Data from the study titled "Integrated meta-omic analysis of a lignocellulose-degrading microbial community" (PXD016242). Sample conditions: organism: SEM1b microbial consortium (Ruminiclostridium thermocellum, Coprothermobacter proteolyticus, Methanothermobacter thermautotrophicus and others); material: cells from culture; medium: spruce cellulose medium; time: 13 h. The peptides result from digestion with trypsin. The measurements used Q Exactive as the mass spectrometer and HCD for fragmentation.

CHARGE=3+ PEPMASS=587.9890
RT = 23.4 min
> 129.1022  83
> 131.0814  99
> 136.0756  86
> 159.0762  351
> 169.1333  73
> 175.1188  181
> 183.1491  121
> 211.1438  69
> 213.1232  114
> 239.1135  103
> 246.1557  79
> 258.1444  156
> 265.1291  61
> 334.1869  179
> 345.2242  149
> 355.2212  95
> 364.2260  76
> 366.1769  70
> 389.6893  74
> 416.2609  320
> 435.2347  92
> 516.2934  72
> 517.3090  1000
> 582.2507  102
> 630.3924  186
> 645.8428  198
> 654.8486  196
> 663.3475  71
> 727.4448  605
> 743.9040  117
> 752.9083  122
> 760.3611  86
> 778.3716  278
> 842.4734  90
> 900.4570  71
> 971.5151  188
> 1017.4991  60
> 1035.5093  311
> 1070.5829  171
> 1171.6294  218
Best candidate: TGVPVHTVEDPLTAVAR
Confidence in the match: confident, 99%
PTMs: none; Chemical formula: C77H128N22O25; Calculated mass: 1760.9421 Da; Mass error: +1.7 ppm; Bonds covered: 14 of 16; Protein's organism: Coprothermobacter proteolyticus; Neutral mass: 1760.945 Da; Residues the ladder does not order: T1-G2, P4-V5
Peak labels:
ion	m/z
a2	131.0814
b2	159.0762
y1	175.1188
int(PL-CO)	183.1491
int(PL)	211.1438
int(HT)	239.1135
y2	246.1557
b3	258.1444
int(PVH)	334.1869
y3	345.2242
y7-H2O^2	355.2212
y7^2	364.2260
y4	416.2609
int(PVHT)	435.2347
y5	517.3090
y6	630.3924
y12-H2O^2	645.8428
y12^2	654.8486
int(PVHTVE)	663.3475
y7	727.4448
y14-H2O^2	743.9040
y14^2	752.9083
y8	842.4734
y9	971.5151
b10-H2O	1017.4991
b10	1035.5093
y10	1070.5829
y11	1171.6294